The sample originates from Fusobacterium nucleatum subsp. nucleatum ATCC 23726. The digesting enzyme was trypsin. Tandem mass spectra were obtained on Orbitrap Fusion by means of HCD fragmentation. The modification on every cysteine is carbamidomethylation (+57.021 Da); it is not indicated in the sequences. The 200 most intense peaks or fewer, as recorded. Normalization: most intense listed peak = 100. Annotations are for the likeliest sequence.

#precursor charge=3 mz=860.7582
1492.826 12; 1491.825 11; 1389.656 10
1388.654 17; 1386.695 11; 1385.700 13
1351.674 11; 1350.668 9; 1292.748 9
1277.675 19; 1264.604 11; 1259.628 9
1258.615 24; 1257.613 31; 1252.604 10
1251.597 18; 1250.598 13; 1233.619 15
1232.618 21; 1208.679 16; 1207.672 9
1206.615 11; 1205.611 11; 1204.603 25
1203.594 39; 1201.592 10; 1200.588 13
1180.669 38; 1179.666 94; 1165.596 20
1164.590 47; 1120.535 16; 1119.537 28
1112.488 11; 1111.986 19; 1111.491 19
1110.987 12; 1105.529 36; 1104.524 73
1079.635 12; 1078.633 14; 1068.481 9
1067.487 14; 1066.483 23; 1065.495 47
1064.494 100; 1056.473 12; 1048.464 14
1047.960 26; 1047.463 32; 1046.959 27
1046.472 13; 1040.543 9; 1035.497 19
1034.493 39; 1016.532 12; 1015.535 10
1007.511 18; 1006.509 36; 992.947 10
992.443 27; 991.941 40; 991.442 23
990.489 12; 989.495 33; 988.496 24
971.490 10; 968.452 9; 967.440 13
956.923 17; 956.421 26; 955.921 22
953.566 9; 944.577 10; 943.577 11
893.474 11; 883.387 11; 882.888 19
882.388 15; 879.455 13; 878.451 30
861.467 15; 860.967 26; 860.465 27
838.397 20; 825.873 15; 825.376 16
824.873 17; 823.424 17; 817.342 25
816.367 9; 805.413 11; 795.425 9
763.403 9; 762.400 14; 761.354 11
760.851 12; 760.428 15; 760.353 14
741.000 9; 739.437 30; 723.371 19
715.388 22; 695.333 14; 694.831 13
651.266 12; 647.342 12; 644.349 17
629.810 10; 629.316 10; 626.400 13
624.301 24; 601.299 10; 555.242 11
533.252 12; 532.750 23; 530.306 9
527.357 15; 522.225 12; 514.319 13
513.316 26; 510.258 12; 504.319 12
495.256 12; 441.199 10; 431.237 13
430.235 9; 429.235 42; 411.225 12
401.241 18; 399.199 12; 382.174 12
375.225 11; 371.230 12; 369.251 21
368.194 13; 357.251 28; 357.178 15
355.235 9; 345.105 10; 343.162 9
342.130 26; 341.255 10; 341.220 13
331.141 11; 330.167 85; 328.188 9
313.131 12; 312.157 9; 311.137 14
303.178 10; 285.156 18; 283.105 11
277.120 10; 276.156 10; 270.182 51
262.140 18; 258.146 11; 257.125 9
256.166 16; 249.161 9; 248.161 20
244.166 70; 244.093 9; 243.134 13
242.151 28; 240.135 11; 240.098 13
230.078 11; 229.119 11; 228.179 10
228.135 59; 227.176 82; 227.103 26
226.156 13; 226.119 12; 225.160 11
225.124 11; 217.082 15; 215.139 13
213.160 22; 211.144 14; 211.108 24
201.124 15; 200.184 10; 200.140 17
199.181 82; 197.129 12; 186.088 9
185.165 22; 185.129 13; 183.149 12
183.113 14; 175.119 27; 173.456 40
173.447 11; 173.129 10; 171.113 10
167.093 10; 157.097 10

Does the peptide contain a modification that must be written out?
The answer is no.

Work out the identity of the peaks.
y2 at 248.161, y4 at 510.258, y5 at 624.301, y6 at 723.371, y7 at 838.397, y8 at 967.440, y9 at 1064.494, y9++ at 532.750, y11 at 1264.604, b3 at 371.230, b5 at 647.342, b6 at 760.428, b8 at 989.495, b8++ at 495.256, b9 at 1104.524, b10 at 1203.594, b2-NH3 at 225.160, b8-H2O at 971.490, b12-H2O at 1385.700, y9++ isotope at 533.252, y8 isotope at 968.452, y9 isotope at 1065.495, b9 isotope at 1105.529, b10 isotope at 1204.603, b10 2nd isotope at 1205.611, b10 3rd isotope at 1206.615, b12-H2O isotope at 1386.695

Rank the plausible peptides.
  KLEFEINDDVLSLPEDVNFDTK (fairly high)
Looks chimeric with: VQGNIEYNALLFIPK, 2+, precursor 859.97. Ions: b2 at 228.135, y2 at 244.166, b3 at 285.156, y3 at 357.251, b4 at 399.199, y4 at 504.319, y9 at 1078.633, y10 at 1207.672, y13 at 1491.825